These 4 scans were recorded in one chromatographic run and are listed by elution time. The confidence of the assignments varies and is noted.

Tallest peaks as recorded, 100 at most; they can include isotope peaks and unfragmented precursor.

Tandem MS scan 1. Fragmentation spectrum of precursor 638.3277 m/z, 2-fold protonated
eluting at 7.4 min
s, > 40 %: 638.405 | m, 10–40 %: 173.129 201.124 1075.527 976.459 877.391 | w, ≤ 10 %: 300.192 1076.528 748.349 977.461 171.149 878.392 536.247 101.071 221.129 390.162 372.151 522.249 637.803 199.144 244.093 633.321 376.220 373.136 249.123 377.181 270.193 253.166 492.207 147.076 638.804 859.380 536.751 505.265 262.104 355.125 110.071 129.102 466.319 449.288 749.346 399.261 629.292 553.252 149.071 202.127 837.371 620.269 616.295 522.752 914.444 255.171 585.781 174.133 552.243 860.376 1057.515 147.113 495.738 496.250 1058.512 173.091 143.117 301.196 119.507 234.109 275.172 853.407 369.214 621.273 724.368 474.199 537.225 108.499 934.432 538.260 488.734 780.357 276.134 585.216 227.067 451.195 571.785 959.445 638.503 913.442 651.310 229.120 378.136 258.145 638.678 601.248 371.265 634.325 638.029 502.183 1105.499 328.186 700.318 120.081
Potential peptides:
#1 TVVVEDQETQK, firm, 99%
Labelled peaks:
ion	m/z
imm(Q)	101.07
y1-H2O	129.10
y1	147.11
int VV-CO	171.15
a2	173.13
a2 isotope	174.13
int VV	199.14
b2	201.12
b2 isotope	202.13
int VE	229.12
int DQ	244.09
y2-NH3	258.15
y2	275.17
b3	300.19
b3 isotope	301.20
int VVE	328.19
int EDQ-H2O	355.13
a4	371.27
int EDQ	373.14
y3	376.22
b4	399.26
y8^2+	488.73
y4	505.27
y5-NH3	616.30
y5	633.32
y5 isotope	634.33
y6	748.35
y6 isotope	749.35
y7-H2O	859.38
y7-H2O isotope	860.38
y7	877.39
y7 isotope	878.39
y8	976.46
y8 isotope	977.46
y9-H2O	1057.52
y9-H2O isotope	1058.51
y9	1075.53
y9 isotope	1076.53

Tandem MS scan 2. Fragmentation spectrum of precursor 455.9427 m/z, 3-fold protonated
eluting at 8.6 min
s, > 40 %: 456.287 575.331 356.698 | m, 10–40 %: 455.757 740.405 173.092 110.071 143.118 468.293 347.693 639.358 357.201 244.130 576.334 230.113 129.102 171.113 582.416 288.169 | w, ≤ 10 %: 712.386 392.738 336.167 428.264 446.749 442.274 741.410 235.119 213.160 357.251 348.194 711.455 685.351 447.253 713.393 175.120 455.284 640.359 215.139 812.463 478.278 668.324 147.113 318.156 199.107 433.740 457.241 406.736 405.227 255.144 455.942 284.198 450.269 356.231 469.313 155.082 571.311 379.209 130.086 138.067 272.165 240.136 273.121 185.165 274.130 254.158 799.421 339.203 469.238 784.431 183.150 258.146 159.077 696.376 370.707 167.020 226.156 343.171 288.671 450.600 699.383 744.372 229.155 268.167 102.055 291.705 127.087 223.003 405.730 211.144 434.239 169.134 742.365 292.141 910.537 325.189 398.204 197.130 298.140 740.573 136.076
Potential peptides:
#1 KEVVDNVPKPIK, good, 90%
Labelled peaks:
ion	m/z
imm(E)	102.06
y1-H2O	129.10
y1-NH3	130.09
y1	147.11
b2-H2O	240.14
b2	258.15
y5^2+	291.71
b3-H2O	339.20
y3	357.25
precursor-NH3^3+	450.27
precursor-NH3^3+ isotope	450.60
precursor^3+	455.94
b5	571.31
b6-NH3	668.32
b6	685.35
b7	784.43
y8	910.54

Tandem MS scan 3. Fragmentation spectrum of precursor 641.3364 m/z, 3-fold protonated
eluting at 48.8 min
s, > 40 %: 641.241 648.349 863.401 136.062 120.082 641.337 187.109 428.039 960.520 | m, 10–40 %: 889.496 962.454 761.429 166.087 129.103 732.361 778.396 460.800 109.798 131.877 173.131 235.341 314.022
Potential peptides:
#1 MREAMLMVAQLM(ox)ALAAR, good, 90%
Protein: Uncharacterized protein, contains ferredoxin domain (SAMN02745218_02199, A0A1M5BHA6)
Labelled peaks:
ion	m/z
b2-NH3^2+	136.06
precursor^3+	641.34
y6	648.35
b6	732.36
y7	761.43
b7	863.40
y8	889.50
y9	960.52
b8	962.45

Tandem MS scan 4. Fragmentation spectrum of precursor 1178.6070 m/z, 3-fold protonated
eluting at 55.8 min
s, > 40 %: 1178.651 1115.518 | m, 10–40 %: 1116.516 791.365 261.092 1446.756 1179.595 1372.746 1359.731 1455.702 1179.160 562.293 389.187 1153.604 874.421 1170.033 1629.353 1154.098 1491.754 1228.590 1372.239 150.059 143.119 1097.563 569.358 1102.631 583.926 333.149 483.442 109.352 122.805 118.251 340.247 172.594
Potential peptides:
#1 AVLDGGDYPPKVFPYQIAFNLIPHIDVFQEM, tentative, 60%
#2 something else, tentative, 40%
Labelled peaks:
ion	m/z
a2	143.12
y1	150.06
y2-H2O	261.09
b8	791.37
b16^2+	874.42
y9	1115.52
y9 isotope	1116.52
b21^2+	1153.60
b21^2+ isotope	1154.10
y10	1228.59
y23^2+	1372.24
y23^2+ isotope	1372.75
y12	1455.70

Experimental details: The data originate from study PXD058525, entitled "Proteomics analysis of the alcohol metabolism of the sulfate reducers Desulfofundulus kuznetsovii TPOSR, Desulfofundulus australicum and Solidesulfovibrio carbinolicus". Sample conditions: organism: Desulfofundulus kuznetsovii; strain: TPOSR; material: cells; genotype: wild type; treatment: electron donor: butanol; dose: 5 mM; medium: sulfate basal medium with cobalt and vitamin B12; time: mid-exponential phase; setting: 55 °C. Digestion protease: trypsin. The peptide ions were fragmented by HCD; the mass spectrometer was Orbitrap Exploris 480.